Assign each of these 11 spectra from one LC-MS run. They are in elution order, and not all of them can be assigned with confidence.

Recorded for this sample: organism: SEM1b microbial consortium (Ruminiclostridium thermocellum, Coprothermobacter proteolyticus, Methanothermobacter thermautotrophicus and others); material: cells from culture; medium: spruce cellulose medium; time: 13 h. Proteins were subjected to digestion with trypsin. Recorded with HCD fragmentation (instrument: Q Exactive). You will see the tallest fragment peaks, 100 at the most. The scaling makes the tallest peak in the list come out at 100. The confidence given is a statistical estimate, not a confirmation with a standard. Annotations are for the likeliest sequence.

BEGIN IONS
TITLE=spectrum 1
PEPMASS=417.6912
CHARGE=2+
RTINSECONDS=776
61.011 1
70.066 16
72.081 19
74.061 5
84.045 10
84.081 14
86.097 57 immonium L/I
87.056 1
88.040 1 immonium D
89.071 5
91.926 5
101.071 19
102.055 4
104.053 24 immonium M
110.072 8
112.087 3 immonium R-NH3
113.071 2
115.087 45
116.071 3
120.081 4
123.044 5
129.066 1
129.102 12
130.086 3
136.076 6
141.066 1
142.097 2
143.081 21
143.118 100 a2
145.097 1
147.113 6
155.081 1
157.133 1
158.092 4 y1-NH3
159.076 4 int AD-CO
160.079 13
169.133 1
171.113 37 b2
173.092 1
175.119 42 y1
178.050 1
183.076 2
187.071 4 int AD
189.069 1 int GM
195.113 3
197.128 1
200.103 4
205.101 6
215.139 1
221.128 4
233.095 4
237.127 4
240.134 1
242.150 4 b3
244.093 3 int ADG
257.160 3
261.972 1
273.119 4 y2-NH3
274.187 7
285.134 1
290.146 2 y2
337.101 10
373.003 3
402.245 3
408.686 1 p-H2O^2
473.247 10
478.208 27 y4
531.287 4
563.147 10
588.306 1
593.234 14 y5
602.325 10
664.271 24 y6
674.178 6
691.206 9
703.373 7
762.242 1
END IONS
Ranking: {"GLADGMDR": "likely"}

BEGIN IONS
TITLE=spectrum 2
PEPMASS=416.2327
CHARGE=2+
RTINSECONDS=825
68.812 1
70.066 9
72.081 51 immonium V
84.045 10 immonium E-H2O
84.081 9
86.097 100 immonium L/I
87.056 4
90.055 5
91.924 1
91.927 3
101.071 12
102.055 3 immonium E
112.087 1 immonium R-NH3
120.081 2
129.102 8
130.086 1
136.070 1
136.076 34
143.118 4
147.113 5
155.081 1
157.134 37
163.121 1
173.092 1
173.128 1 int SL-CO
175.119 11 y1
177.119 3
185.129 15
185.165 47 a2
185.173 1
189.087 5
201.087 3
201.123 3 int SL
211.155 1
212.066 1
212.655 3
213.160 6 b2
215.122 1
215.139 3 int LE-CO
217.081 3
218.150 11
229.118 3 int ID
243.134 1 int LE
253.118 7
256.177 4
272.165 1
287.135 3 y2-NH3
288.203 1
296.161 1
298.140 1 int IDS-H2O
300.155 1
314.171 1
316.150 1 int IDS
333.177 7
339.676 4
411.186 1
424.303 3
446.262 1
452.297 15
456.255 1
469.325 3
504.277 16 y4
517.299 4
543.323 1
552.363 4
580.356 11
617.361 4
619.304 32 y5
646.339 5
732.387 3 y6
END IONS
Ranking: {"VIDSLER": "unlikely"}

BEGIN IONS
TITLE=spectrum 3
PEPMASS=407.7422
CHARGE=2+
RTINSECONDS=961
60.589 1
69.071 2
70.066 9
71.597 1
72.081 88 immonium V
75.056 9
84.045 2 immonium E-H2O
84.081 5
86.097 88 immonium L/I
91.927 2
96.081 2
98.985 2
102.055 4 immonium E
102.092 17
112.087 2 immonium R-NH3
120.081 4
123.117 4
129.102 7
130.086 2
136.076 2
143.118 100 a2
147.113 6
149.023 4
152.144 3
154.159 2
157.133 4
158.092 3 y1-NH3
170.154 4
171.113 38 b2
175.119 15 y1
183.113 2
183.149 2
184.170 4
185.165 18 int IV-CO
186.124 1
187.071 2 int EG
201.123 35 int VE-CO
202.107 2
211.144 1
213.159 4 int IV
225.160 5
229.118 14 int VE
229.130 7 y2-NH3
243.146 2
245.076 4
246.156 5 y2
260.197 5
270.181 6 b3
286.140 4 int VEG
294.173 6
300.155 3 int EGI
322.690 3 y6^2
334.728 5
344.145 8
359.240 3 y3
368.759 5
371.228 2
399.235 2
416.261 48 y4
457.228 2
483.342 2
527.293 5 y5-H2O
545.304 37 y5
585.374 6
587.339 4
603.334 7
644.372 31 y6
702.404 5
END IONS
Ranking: {"GIVEGIAR": "probable"}
Organism: Coprothermobacter proteolyticus

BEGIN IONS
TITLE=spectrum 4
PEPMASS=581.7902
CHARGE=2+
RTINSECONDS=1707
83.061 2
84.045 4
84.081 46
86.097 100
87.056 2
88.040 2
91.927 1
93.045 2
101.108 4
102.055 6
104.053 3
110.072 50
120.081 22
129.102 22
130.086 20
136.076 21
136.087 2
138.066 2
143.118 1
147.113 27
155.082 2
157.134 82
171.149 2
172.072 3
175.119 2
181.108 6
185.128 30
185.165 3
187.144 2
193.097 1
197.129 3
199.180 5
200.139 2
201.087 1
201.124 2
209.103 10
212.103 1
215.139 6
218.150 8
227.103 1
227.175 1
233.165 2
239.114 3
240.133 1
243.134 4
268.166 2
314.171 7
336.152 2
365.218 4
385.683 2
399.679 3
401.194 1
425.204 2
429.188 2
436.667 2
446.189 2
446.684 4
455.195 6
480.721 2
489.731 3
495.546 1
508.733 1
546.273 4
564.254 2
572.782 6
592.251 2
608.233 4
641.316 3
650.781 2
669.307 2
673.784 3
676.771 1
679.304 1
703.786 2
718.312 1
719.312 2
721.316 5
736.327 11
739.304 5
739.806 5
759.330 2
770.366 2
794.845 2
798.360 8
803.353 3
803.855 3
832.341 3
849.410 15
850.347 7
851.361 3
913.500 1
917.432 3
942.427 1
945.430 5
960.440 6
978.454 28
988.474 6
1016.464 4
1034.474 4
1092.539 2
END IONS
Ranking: unassigned

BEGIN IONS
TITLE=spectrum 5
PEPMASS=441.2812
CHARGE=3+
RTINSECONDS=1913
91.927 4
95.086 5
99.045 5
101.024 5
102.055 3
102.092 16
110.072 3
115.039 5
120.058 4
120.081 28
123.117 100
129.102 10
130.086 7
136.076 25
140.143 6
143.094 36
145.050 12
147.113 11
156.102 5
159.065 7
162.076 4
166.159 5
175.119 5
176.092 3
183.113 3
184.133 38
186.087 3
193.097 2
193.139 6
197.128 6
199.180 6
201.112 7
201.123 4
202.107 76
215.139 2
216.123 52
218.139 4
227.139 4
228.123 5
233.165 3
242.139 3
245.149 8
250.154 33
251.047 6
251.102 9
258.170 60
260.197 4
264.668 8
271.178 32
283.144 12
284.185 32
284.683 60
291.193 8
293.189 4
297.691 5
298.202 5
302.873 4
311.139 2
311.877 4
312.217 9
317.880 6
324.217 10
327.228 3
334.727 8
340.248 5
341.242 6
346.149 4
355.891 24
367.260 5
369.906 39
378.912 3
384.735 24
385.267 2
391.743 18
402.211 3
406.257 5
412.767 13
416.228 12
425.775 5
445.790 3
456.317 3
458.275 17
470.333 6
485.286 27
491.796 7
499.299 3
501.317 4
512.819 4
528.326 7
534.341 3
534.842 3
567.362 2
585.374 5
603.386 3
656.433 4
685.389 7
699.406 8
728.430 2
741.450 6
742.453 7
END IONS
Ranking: not identified

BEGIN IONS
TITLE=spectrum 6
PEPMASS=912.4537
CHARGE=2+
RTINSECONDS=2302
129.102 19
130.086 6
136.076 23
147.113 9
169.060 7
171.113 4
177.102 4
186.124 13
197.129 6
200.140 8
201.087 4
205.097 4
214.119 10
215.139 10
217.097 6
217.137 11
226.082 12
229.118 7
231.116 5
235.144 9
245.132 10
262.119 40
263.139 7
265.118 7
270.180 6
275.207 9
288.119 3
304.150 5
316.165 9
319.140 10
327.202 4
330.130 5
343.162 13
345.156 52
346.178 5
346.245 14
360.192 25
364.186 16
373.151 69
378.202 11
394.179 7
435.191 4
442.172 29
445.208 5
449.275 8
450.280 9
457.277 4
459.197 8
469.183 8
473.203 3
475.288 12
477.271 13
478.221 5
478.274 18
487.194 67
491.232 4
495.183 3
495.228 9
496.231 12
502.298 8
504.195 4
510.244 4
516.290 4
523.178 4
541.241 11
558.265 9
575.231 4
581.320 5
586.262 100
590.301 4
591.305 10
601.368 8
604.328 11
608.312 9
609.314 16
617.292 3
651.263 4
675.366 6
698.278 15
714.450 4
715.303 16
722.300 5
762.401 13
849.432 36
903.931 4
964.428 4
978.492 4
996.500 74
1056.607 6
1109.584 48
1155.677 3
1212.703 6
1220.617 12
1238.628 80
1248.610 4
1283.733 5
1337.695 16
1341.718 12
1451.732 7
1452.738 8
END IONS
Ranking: no confident match

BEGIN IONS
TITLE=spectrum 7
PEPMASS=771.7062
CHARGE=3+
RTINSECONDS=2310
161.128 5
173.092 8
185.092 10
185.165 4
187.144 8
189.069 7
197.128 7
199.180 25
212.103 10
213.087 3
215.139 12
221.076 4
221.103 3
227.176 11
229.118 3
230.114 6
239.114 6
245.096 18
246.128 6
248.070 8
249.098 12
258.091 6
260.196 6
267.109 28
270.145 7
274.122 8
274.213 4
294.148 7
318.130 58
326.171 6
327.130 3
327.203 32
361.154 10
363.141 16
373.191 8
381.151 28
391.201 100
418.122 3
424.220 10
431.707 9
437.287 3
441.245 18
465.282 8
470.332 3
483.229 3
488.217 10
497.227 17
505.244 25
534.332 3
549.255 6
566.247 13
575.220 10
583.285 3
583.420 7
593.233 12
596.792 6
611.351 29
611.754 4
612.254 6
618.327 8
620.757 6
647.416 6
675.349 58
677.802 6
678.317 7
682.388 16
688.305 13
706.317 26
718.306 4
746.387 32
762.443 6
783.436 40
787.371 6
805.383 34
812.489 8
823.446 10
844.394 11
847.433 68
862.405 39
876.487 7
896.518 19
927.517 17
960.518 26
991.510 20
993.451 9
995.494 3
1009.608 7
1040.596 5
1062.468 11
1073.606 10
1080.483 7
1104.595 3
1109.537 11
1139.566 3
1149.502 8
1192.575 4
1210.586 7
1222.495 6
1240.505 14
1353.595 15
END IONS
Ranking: unknown

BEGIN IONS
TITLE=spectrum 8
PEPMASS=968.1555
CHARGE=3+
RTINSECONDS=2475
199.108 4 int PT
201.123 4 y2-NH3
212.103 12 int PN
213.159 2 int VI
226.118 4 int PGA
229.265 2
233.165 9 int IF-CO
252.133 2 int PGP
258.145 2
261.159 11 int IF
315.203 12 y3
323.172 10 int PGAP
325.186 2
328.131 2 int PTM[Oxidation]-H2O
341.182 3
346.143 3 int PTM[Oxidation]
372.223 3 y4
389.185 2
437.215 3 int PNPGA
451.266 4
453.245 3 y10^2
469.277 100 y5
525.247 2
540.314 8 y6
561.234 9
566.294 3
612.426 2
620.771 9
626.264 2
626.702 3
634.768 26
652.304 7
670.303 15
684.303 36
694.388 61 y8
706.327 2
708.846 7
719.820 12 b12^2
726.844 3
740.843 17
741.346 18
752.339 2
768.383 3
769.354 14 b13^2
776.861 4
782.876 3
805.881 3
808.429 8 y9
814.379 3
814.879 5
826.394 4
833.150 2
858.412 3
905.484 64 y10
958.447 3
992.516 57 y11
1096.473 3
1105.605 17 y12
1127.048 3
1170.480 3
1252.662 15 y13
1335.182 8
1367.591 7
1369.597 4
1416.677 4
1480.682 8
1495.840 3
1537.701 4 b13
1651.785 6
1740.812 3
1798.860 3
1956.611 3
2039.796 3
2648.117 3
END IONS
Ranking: {"AVPTM[Oxidation]LEM[Oxidation]DRDFVIFISPNPGAPGPAK": "probable"}
Organism: Methanothermobacter thermautotrophicus

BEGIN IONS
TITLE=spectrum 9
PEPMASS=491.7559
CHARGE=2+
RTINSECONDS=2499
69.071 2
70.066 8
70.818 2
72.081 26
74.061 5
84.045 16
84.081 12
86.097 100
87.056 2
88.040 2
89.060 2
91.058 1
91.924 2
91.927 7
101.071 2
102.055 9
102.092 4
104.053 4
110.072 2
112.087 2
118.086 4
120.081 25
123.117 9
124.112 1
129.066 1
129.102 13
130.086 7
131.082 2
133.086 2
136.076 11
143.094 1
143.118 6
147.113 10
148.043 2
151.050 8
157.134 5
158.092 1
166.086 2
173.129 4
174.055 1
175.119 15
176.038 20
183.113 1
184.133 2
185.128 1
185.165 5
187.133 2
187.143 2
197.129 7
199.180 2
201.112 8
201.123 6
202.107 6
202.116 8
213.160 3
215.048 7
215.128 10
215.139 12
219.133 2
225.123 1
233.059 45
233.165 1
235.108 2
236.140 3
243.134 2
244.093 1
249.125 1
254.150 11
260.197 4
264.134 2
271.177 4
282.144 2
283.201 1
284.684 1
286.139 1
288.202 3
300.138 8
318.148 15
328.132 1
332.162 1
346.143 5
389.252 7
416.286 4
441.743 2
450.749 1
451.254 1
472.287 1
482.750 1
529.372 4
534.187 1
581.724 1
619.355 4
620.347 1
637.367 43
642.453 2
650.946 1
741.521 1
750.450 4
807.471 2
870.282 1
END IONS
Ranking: none found

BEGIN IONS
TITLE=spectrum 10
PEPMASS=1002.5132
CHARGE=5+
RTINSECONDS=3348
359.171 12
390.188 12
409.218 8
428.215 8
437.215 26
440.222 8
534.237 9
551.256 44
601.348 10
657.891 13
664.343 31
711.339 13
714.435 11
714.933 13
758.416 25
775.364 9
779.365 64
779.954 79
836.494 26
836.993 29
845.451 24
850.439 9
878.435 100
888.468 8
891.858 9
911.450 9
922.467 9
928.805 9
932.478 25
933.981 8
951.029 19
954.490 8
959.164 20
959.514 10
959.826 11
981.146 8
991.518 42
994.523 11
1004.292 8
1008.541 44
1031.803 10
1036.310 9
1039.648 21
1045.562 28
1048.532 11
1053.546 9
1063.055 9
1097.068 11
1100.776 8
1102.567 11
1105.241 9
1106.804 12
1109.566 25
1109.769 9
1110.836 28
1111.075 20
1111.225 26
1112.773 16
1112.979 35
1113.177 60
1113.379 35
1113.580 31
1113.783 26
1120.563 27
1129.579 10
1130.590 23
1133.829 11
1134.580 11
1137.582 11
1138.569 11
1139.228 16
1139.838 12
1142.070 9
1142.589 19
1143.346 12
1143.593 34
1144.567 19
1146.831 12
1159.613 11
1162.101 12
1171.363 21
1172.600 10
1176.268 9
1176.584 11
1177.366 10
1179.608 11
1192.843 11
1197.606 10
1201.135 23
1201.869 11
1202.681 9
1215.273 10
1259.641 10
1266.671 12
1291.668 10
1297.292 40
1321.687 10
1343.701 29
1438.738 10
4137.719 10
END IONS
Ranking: not identified

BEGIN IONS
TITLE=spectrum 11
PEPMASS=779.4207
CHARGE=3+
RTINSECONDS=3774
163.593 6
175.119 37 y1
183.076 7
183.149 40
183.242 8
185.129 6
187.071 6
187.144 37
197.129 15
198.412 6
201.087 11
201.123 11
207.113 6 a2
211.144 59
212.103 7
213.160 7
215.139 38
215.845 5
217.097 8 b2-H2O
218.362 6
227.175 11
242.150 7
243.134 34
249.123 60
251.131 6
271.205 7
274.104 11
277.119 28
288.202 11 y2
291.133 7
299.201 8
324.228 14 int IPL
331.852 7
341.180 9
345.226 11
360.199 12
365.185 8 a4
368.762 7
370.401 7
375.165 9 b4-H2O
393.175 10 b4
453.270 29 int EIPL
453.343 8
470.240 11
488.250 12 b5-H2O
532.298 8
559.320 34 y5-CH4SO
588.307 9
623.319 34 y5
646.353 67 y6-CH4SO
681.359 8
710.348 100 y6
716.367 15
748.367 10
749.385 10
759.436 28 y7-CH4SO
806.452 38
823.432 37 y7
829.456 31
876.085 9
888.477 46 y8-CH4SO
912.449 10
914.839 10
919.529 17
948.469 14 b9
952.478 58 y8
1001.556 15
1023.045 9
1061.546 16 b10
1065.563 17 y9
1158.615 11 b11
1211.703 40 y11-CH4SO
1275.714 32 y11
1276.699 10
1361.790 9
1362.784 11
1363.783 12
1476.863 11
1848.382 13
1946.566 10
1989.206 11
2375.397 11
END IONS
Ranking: {"FSASILEAEIPLIEISSTM[Oxidation]IR": "confident"}
Organism: Acetivibrio thermocellus